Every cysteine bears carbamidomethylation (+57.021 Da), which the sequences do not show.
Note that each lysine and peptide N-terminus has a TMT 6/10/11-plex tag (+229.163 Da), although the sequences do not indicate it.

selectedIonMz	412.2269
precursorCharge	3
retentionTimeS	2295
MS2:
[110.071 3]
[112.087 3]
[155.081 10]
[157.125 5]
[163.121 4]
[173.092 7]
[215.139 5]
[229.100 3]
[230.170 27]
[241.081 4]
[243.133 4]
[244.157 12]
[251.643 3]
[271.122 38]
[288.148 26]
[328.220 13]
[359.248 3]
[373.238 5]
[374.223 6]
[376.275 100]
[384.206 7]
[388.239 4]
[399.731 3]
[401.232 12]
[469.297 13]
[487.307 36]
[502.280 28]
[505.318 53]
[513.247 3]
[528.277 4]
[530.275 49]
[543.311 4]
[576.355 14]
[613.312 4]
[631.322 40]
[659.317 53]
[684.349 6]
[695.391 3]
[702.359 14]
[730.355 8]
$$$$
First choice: NEADAEK [85%]
PTMs: only the fixed ones
Calculated mass: 1233.6607 Da
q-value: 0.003
Source protein: Splicing factor U2af 38 kDa subunit (U2af38, Q94535)
Location: 121-127
Observed mass: 1233.659 Da
Interpreted peaks: y_1 376.275 | y_2 505.318 | y_3 576.355 | b_4 659.317 | b_5 730.355 | y_1-NH3 359.248 | y_2-H2O 487.307 | y_2-H2O++ 244.157 | a_4 631.322 | a_5 702.359 | whole tag 230.170

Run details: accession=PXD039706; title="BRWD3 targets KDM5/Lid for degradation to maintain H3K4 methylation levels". Sampled organism(s): Drosophila melanogaster. The sample: material: embryos; time: 18-24 h after egg laying; extract: anti-HA immunoprecipitation; mixed conditions: BRWD3-HA IP and Oregon-R control IP, 3 replicates each. Cleaved with trypsin. The instrument was Orbitrap Fusion, and the fragmentation method was HCD.